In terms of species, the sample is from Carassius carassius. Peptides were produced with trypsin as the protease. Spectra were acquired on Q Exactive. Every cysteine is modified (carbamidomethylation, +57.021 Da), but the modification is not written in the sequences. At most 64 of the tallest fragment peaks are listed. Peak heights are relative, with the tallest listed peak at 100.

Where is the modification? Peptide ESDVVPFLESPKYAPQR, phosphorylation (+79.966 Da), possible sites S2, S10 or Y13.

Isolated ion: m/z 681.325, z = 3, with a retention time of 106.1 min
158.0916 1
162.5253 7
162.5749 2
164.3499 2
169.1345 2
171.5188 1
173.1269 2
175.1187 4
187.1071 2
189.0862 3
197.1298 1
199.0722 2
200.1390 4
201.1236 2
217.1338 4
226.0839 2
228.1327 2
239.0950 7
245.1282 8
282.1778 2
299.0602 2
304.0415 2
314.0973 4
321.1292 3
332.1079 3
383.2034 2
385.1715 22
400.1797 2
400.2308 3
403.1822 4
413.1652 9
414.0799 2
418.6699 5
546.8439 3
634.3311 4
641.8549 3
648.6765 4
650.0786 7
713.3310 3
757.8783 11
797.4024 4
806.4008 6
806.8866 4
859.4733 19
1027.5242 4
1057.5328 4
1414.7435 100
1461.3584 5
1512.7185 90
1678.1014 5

The ion evidence from y(5) at 634.3311 and y(7) at 859.4733 matches a modified S10 and not a modification on Y13. Ion evidence (b(3) at 332.1079, y(13)++ at 806.4008 and y(12) at 1512.7185) fits S10, not S2. The site of modification is S10; the peptide is ESDVVPFLES[Phospho]PKYAPQR.

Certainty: confident, 99%
Marked peaks: 175.1187 y(1) +R; 400.2308 y(3) +PQ; 634.3311 y(5) +YA; 859.4733 y(7) +PK; 1512.7185 y(12); 806.4008 y(13)++ +V; 332.1079 b(3) +ESD; 158.0916 y(1)-NH3; 383.2034 y(3)-NH3; 1057.5328 y(9)-H3PO4; 1414.7435 y(12)-H3PO4; 797.4024 y(13)-H2O++; 199.0722 b(2)-H2O; 314.0973 b(3)-H2O; 413.1652 b(4)-H2O; 189.0862 a(2); 169.1345 internal VP-CO; 197.1298 internal VP; 217.1338 internal PF-CO; 245.1282 internal PF